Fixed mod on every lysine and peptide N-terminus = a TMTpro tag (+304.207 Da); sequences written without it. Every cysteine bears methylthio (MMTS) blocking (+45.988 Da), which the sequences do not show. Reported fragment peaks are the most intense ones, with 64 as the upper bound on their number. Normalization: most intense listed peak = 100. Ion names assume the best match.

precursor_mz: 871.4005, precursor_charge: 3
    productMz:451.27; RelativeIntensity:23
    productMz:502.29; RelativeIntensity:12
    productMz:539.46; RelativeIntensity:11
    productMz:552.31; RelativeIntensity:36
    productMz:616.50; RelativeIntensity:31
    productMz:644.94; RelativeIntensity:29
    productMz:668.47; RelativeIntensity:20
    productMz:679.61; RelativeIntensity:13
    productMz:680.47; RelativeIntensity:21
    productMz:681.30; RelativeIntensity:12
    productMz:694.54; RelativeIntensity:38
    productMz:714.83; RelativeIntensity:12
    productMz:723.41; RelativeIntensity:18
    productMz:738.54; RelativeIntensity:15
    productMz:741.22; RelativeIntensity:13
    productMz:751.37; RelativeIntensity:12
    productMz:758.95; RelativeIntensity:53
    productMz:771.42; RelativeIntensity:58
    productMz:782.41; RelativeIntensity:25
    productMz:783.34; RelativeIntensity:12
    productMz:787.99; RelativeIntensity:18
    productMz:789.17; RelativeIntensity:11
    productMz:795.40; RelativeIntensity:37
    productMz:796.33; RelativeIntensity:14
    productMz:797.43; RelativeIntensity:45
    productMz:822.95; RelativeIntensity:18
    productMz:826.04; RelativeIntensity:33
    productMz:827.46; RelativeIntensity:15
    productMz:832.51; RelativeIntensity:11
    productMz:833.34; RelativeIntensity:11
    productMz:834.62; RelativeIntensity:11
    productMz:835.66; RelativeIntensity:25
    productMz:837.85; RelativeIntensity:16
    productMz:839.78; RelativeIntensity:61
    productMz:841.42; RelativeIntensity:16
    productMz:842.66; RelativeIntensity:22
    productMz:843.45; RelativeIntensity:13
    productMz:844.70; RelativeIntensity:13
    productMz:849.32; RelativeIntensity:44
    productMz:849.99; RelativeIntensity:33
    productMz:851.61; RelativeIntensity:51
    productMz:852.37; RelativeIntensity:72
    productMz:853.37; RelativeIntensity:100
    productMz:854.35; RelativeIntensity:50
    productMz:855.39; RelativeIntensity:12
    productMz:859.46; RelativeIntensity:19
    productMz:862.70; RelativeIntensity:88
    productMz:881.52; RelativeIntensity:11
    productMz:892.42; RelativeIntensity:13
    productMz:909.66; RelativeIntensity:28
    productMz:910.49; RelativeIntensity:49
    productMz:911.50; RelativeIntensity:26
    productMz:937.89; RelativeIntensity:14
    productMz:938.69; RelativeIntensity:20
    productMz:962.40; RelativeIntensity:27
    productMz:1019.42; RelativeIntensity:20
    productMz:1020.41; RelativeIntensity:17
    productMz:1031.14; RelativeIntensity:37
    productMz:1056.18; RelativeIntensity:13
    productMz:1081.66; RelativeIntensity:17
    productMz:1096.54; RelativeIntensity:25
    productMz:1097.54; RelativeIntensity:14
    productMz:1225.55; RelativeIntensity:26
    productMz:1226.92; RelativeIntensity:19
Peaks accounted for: y1 451.27, y2 552.31, b9 2+ 616.50, b10 2+ 644.94, b11 2+ 694.54, y4 738.54, b12 2+ 758.95, y5 795.40, y5 M+1 796.33, y13 2+ 797.43, y14 2+ 826.04, b14 2+ 851.61, y6-H2O 892.42, b15 2+ 909.66, y6 910.49, y6 M+1 911.50, b16 2+ 937.89, b6 962.40, b7 1019.42, b18 2+ 1031.14, b19 2+ 1081.66, y8 1096.54, y8 M+1 1097.54, y9 1225.55
Candidate sequences: {"HADNCAGPDGVEGEN(+0.98)GGETK": "high"}
Modifications: deamidation on N15
Chemical formula: C93[13C]14H168N26[15N]4O41S2
Error: +0.8 ppm
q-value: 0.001
Protein: Transcriptional repressor CTCF (CTCF, P49711)
Precursor neutral mass: 2611.180 Da

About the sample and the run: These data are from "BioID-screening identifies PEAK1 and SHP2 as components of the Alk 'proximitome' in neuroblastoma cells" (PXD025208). The sample originates from Homo sapiens. The sample: strain: neuroblastoma cell line expressing inducible ALK-BirA*; material: cells; extract: streptavidin pull-down of biotinylated proteins. Enzymatic digestion was performed using trypsin. Tandem mass spectra were obtained on Orbitrap Fusion Lumos by means of CID fragmentation. Fragment tolerance: 0.5 m/z.